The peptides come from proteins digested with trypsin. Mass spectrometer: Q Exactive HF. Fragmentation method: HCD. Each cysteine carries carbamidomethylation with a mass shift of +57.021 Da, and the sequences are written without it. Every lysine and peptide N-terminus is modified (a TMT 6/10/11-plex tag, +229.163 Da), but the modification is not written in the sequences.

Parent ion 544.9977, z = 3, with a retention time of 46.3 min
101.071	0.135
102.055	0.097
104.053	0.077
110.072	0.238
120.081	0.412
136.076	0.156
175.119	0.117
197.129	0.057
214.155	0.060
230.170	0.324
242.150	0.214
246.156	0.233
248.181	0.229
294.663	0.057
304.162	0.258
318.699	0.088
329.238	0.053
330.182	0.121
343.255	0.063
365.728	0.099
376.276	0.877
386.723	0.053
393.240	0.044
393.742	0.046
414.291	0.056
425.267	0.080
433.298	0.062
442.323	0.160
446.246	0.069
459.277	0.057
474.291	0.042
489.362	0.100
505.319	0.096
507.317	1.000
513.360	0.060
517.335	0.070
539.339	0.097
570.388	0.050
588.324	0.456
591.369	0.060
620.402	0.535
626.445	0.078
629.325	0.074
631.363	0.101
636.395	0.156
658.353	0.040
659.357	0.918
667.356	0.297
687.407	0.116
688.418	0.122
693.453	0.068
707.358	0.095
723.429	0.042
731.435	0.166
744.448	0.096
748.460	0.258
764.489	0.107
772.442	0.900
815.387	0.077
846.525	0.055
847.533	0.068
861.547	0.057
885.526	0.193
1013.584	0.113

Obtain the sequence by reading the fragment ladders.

Precursor: m/z 544.9977; charge: 3+; neutral mass: 1631.971 Da.

y series (read from the C-terminus; start 19.018, water plus a proton):
y1 376.276: +357.258 = K(+229.16)
y2 507.317: +131.041 = M
y3 620.402: +113.085 = L/I
y4 748.460: +128.058 = Q
y5 861.547: +113.087 = L/I
Taking the last y ion from MH+ leaves 771.43 = an unassigned stretch

For the b series, read from the N-terminus and start from a proton (1.007):
b2 459.277: +458.270 = possibly Q + T, after taking off the terminal +229.16
b3 588.324: +129.047 = E
b4 659.357: +71.033 = A
b5 772.442: +113.085 = L/I
b6 885.526: +113.084 = L/I
b7 1013.584: +128.058 = Q
From the final b ion to the whole peptide (MH+ minus water): 601.38 = an unassigned stretch

What the steps support is {458.270}EALLQLMK; they leave the rest open. Leu and Ile weigh the same, so both are written L.

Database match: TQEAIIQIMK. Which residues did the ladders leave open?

- (+229.16)-TQ: calculated 458.269, observed 458.270
Peptide mass: 1631.969 Da (calculated).

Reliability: very strong, 99%
Peaks accounted for:
| m/z | ion |
|---|---|
| 507.317 | y(2) |
| 659.357 | b(4) |
| 772.442 | b(5) |
| 376.276 | y(1) |
| 620.402 | y(3) |
| 588.324 | b(3) |
| 230.170 | whole tag |
| 748.460 | y(4) |
| 242.150 | IQ internal |
| 885.526 | b(6) |
| 731.435 | y(4)-NH3 |
| 101.071 | imm(Q) |
| 1013.584 | b(7) |
| 631.363 | a(4) |
| 102.055 | imm(E) |
| 744.448 | a(5) |
| 104.053 | imm(M) |
| 214.155 | IQ-CO internal |
| 861.547 | y(5) |
| 459.277 | b(2) |